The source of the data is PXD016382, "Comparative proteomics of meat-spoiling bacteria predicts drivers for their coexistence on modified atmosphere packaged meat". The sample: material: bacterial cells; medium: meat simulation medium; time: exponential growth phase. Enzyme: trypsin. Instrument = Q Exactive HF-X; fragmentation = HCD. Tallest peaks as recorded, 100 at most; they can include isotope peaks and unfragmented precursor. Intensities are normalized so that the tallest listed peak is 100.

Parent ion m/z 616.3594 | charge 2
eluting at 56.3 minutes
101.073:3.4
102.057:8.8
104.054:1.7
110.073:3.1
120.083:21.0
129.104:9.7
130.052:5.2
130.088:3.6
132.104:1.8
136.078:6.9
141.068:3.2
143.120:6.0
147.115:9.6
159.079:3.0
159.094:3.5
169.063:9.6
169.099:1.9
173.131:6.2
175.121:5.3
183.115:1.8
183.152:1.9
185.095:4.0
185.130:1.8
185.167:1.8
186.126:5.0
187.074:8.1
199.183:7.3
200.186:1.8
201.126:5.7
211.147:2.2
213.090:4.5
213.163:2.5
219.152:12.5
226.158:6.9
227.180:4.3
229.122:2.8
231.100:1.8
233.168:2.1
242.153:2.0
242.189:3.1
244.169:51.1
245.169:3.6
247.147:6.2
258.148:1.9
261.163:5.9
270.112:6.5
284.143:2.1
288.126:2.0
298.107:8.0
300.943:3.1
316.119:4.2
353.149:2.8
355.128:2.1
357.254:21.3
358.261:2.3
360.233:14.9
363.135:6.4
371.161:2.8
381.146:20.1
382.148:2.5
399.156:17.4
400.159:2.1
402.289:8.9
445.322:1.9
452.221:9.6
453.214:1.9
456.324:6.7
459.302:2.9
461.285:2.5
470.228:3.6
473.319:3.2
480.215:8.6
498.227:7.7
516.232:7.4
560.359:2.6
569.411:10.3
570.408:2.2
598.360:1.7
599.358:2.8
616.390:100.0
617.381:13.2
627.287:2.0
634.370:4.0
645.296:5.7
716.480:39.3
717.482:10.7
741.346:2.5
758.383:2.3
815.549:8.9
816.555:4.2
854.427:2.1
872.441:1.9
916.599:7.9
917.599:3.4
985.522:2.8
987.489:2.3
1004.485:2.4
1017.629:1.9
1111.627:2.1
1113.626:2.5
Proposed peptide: EGETVFLVLPK
Match confidence: 0.99
Elemental formula: C58H94N12O17 | Precursor mass error: +14.8 ppm | Matched intensity: 55% | Cleavages seen: 9 of 10 | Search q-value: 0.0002 | Measured neutral mass: 1230.704 Da | Residues whose order the peaks leave open: E1-G2
Fragment matches: 102.057 a1, 120.083 imm(F), 129.104 y1-H2O, 130.088 y1-NH3, 147.115 y1, 159.079 a2, 169.063 b2-H2O, 173.131 internal TV-CO, 183.115 internal TV-H2O, 183.152 internal LP-CO, 185.167 internal LV-CO, 187.074 b2, 201.126 internal TV, 211.147 internal LP, 213.090 internal ET-H2O, 213.163 internal LV, 219.152 internal VF-CO, 226.158 y2-H2O, 231.100 internal ET, 233.168 internal FL-CO, 244.169 y2, 247.147 internal VF, 261.163 internal FL, 288.126 a3, 298.107 b3-H2O, 316.119 b3, 357.254 y3, 358.261 y3+i, 360.233 internal VFL, 399.156 b4-H2O, 400.159 b4-H2O+i, 456.324 y4, 459.302 internal VFLV, 461.285 internal TVFL, 473.319 internal FLVL, 498.227 b5-H2O, 516.232 b5, 569.411 y5, 645.296 b6-H2O, 716.480 y6, 717.482 y6+i, 758.383 b7-H2O, 815.549 y7, 816.555 y7+i, 916.599 y8, 917.599 y8+i